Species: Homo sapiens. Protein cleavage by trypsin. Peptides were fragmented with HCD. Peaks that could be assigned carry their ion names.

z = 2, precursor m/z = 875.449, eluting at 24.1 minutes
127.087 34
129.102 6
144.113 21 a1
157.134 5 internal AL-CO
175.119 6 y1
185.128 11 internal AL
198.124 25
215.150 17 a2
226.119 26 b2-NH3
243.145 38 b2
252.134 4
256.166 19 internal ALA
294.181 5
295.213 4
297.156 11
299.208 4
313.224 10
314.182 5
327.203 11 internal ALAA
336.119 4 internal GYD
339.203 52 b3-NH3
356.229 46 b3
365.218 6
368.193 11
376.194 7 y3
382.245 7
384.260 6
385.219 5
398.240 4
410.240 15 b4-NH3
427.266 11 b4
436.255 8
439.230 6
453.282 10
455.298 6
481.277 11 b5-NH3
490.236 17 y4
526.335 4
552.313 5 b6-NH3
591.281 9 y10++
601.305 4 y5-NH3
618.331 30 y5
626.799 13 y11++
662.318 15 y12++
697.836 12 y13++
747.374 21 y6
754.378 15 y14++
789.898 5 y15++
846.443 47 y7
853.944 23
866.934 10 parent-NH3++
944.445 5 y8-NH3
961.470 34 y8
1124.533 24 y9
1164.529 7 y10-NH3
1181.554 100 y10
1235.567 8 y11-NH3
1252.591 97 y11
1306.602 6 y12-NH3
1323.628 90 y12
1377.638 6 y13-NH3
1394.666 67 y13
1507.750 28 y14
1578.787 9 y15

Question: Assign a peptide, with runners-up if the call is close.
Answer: [Carbamyl]-KALAAAGYDVEKNNSR
ID confidence: firm
Alternatives: -

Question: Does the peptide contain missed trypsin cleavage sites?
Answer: Cleavage was missed after K1 and K12, for a total of 2.

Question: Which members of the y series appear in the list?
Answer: y1, y3, y4, y5, y6, y7, y8, y9, y10, y11, y12, y13, y14 and y15.

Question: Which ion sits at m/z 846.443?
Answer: Ion: y7. m/z: 846.443. Corresponds to the last 7 residues (VEKNNSR), charge 1+.